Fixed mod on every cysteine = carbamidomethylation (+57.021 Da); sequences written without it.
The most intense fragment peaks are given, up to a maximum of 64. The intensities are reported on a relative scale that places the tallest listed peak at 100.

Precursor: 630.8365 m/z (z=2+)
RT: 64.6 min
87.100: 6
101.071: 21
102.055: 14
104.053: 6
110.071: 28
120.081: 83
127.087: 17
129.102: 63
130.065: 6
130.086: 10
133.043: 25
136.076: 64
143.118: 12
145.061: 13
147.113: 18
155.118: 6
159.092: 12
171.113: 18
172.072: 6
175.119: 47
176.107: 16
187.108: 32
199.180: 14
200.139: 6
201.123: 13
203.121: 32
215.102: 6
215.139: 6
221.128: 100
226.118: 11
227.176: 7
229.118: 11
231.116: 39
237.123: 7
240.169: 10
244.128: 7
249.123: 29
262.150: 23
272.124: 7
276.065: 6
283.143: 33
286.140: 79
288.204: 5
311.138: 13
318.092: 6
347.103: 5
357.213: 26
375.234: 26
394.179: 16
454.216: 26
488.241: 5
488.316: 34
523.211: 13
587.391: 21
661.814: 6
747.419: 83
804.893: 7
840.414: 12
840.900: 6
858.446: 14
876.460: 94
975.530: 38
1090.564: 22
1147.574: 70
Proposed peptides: {"IGDVECVLLSR": "99%"}
Calculated monoisotopic mass: 1259.6544 Da
Bonds covered: 10 of 10
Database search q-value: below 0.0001
From protein: S-methyl-5'-thioadenosine phosphorylase (DPMN_177106, A0A9D4IHI9)
Residues: 44-54
Precursor neutral mass: 1259.658 Da
Ion assignments:
* 102.055 = imm(E)
* 133.043 = imm(C(cam))
* 143.118 = a2
* 171.113 = b2
* 175.119 = y1
* 262.150 = y2
* 272.124 = int GDV
* 286.140 = b3
* 375.234 = y3
* 488.316 = y4
* 587.391 = y5
* 747.419 = y6
* 858.446 = y7-H2O
* 876.460 = y7
* 975.530 = y8
* 1090.564 = y9
* 1147.574 = y10

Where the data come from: The sample was sourced from Dreissena polymorpha. The protease here was trypsin. Mass spectrometer used: Q Exactive HF.